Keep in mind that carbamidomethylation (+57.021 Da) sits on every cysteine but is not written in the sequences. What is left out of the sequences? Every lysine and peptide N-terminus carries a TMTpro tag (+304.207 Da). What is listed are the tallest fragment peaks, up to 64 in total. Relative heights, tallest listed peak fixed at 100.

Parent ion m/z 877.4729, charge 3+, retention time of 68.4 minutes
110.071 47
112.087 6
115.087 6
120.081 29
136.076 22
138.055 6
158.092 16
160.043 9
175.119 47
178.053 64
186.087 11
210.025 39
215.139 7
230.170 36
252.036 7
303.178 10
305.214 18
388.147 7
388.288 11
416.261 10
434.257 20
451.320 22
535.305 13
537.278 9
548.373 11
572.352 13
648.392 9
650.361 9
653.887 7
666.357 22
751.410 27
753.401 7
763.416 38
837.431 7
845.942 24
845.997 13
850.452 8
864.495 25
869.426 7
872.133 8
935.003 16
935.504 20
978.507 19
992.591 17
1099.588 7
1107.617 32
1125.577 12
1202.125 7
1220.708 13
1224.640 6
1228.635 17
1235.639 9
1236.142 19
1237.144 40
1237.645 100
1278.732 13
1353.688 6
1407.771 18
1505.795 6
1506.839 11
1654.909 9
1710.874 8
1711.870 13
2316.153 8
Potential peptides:
- ETLNSQFVENCKGVIQR - 90%
Elemental formula: C101[13C]14H190N28[15N]4O35S
Bonds covered: 11 of 16
Source protein: Mitochondrial ubiquitin ligase activator of NFKB 1 (Mul1, Q8VCM5)
Position in protein: 77-93
Protein's organism: Mus musculus
Residues whose order the peaks leave open: S5-F7, N10-K12, G13-V14
Peak assignments: 175.119 y1, 303.178 y2, 416.261 y3, 572.352 y5, 1278.732 y8, 1407.771 y9, 1506.839 y10, 935.003 y13++, 434.257 b1, 535.305 b2, 648.392 b3, 158.092 y1-NH3, 650.361 int CKG, 112.087 imm(R-NH3), 120.081 imm(F), 305.214 intact tag, 935.504 y13++ isotope

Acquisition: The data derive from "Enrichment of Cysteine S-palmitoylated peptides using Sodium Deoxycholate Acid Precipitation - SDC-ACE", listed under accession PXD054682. Species listed for the study: Acyrthosiphon pisum and Mus musculus. Sample conditions: material: tissue membrane protein fraction (pooled TMT mix of six tissues); tmt channels: kidney, heart, brain, liver, brown adipose tissue, white adipose tissue (2 replicates each), tissue mixture; extract: SDC-ACE enriched de-palmitoylated peptides; method: TMTpro labelling, high pH RP fractionation, Orbitrap Exploris 480, HCD; fraction: high pH fraction 04. enzyme=trypsin. Method used for fragmentation: HCD.